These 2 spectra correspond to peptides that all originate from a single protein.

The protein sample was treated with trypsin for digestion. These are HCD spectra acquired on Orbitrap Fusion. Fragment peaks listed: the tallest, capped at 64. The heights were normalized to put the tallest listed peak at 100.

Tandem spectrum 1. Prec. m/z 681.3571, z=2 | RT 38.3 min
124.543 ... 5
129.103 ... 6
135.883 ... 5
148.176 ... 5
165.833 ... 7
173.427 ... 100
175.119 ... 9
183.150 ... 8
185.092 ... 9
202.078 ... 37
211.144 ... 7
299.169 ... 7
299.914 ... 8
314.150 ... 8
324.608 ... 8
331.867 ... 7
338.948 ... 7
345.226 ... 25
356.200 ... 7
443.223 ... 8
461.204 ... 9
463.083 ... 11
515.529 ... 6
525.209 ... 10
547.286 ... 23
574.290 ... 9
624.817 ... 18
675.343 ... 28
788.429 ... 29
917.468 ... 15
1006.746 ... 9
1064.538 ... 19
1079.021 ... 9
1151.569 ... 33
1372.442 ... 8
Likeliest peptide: LPSFELQSDAVR [99%]
Fragment assignments:
175.119	y1
345.226	y3
547.286	y5
675.343	y6
788.429	y7
917.468	y8
1064.538	y9
1151.569	y10
624.817	y11^2
211.144	b2
574.290	b5
443.223	y4-NH3
183.150	a2
185.092	internal-PS
461.204	internal-PSFE

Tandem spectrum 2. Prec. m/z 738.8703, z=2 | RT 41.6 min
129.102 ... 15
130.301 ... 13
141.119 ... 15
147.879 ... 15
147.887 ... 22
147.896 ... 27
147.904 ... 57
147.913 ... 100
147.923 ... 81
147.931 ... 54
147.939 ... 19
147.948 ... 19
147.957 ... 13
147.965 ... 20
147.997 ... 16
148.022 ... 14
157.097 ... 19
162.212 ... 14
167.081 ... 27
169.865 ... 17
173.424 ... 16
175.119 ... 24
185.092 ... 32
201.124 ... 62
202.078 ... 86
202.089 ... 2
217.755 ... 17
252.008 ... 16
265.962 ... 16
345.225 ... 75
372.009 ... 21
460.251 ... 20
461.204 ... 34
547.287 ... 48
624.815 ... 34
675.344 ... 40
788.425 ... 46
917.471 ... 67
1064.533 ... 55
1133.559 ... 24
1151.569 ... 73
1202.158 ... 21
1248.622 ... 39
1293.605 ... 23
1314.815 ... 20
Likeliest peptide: DLPSFELQSDAVR [99%]
Fragment assignments:
175.119	y1
345.225	y3
460.251	y4
547.287	y5
675.344	y6
788.425	y7
917.471	y8
1064.533	y9
1151.569	y10
1248.622	y11
624.815	y11^2
1133.559	y10-H2O
201.124	a2
157.097	internal-PS-CO
167.081	internal-PS-H2O
185.092	internal-PS
461.204	internal-PSFE

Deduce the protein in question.
Calcium-transporting ATPase (atp2a1l, A0A1S3NFL1, Salmo salar).

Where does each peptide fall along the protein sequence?
DLPSFELQSDAVR (657-669), LPSFELQSDAVR (658-669).

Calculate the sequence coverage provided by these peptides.
The sequence coverage is 13 of 993 residues, equal to 1%.